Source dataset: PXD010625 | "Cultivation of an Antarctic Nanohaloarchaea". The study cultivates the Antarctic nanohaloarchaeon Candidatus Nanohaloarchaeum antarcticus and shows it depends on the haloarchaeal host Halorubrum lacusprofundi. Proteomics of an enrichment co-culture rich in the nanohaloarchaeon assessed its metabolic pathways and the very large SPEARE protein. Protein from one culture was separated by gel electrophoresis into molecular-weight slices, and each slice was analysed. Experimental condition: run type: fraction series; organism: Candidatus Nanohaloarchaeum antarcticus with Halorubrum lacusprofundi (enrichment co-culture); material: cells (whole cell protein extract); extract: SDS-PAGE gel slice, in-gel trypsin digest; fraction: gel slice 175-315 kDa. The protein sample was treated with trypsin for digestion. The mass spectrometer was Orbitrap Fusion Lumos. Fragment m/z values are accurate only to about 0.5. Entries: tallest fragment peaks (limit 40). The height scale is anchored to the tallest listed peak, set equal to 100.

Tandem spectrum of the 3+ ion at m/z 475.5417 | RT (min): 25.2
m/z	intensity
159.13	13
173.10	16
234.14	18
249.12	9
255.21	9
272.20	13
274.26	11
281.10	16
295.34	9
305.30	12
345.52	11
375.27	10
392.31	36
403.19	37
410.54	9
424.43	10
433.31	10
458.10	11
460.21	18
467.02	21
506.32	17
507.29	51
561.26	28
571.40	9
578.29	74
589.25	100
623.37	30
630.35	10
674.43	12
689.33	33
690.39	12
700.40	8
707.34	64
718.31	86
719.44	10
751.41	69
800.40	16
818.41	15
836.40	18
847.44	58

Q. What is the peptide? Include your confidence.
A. DRMWEEADSASK
Assignment confidence: 99%

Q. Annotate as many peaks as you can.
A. y2 at 234.14 | y3 at 305.30 | y4 at 392.31 | y5 at 507.29 | y6 at 578.29 | y7 at 707.34 | y8 at 836.40 | b2 at 272.20 | b3 at 403.19 | b4 at 589.25 | b4++ at 295.34 | b5 at 718.31 | b6 at 847.44 | b6++ at 424.43 | y8-H2O at 818.41 | b2-NH3 at 255.21 | b5-H2O at 700.40 | a3 or y4-NH3 at 375.27 | W immonium at 159.13 | b5 M+1 at 719.44

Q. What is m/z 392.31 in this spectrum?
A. The peak at m/z 392.31 is assigned to y4, which represents the last 4 residues (SASK), charge 1+.